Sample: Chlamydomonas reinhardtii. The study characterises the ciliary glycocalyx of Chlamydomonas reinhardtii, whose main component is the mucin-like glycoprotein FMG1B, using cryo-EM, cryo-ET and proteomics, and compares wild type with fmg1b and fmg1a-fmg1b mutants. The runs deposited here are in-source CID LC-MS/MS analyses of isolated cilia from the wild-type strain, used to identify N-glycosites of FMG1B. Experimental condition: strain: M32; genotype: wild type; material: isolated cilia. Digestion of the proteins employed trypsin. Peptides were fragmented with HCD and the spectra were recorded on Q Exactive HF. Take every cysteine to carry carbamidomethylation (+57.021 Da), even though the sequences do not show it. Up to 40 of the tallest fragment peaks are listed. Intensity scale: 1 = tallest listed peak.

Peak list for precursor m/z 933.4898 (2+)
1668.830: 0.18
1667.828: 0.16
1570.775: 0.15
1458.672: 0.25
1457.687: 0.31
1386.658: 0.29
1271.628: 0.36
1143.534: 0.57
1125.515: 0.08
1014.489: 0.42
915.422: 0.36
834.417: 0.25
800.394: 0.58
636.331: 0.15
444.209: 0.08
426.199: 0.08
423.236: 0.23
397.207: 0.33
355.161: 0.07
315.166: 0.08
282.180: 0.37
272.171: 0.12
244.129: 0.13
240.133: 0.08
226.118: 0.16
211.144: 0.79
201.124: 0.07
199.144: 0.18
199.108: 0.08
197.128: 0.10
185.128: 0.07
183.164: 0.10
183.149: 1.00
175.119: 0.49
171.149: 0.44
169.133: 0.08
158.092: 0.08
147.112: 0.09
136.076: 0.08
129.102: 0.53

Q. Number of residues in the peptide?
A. Peptide length = 16 residues.

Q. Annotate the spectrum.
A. y1 +R = 175.119, y3 +TF = 423.236, y6 +FTE = 800.394, y7 +D = 915.422, y8 +V = 1014.489, y9 +E = 1143.534, y10 +K = 1271.628, y11 +D = 1386.658, y12 +A = 1457.687, y13 +L = 1570.775, y14 +P = 1667.828, y14++ = 834.417, b2 +VV = 199.144, y1-NH3 = 158.092, y9-H2O = 1125.515, a2 = 171.149, VP-CO internal = 169.133, PL-CO internal = 183.149, LA internal = 185.128, VP internal = 197.128, PL internal = 211.144, DK internal = 244.129, PLA internal = 282.180, ADK internal = 315.166, PLAD internal = 397.207, ADKE internal = 444.209, y14 M+1 = 1668.830

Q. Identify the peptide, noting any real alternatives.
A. VVPLADKEVDFTETFR (almost certain)

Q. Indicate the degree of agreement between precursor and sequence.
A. Computed m/z 933.4858, giving +4.3 ppm error.